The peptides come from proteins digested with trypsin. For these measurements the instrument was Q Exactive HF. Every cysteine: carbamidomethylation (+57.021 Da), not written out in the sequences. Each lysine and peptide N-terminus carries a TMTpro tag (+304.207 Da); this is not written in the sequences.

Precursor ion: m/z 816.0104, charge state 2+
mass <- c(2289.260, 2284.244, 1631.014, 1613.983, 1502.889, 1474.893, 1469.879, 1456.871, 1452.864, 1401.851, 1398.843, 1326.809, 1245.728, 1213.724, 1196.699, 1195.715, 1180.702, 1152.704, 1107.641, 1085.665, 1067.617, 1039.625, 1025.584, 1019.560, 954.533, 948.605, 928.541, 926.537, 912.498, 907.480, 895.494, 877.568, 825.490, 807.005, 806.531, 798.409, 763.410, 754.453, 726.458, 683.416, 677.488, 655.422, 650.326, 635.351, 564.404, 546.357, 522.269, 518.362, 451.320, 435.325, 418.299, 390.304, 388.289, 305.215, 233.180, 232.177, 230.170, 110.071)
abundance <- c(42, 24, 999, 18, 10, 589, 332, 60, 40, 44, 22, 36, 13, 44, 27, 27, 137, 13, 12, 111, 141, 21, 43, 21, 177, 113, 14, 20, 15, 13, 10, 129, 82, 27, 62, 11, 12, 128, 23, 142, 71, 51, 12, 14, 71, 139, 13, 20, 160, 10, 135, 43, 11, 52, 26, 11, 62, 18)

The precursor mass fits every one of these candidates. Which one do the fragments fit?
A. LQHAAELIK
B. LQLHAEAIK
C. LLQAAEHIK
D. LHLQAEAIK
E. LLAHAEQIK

A. Matched b and y ion counts: 16 for A, 8 for B, 6 for C, 6 for D and 6 for E.

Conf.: 0.99
What each peak is: imm H = 110.07 | cleaved tag = 305.22 | a1 = 390.30 | b1 = 418.30 | y1 = 451.32 | a2 = 518.36 | b2 = 546.36 | y2 = 564.40 | a3 = 655.42 | y3 = 677.49 | b3 = 683.42 | a4 = 726.46 | b4 = 754.45 | y4 = 806.53 | precursor-18^2 = 807.01 | b5 = 825.49 | y5 = 877.57 | a6 = 926.54 | y6 = 948.61 | b6 = 954.53 | a7 = 1039.63 | b7 = 1067.62 | y7 = 1085.67 | a8 = 1152.70 | b8 = 1180.70 | y8-18 = 1195.72 | y8-17 = 1196.70 | y8 = 1213.72 | precursor = 1631.01